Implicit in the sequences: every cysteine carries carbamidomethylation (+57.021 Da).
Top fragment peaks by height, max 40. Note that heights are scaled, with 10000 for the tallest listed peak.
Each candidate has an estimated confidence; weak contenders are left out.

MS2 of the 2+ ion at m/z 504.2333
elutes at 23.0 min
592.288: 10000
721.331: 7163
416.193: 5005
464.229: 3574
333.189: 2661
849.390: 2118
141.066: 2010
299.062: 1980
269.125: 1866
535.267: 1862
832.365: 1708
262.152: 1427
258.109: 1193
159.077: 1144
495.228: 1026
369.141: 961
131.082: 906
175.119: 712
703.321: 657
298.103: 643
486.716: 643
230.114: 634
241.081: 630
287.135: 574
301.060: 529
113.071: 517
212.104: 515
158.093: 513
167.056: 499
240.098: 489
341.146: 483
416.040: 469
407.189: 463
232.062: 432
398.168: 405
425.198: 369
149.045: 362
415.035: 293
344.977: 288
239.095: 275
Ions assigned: 131.082 a2, 141.066 b2-H2O, 158.093 y1-NH3, 159.077 b2, 175.119 y1, 212.104 TQ-H2O internal, 230.114 TQ internal, 240.098 QE-H2O internal, 258.109 QE internal, 262.152 y2, 269.125 b3-H2O, 287.135 b3, 333.189 y3, 398.168 b4-H2O, 416.193 y8-H2O^2, 425.198 y8^2, 464.229 y4, 495.228 parent-H2O^2, 535.267 y5, 592.288 y6, 703.321 y7-H2O, 721.331 y7, 832.365 y8-NH3, 849.390 y8
Proposed peptides:
1. GTQEGAMASR - 0.99
Elemental formula: C38H66N14O16S
Theoretical neutral mass: 1006.4502 Da
Error: +1.8 ppm
Explained intensity: 84%
Source protein: Sorting nexin-21 (SNX21, Q969T3)
Neutral mass: 1006.452 Da
Order taken from the database: G1-T2

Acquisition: Sample species: Homo sapiens. Proteolysis was carried out with trypsin. Precursors were fragmented using HCD.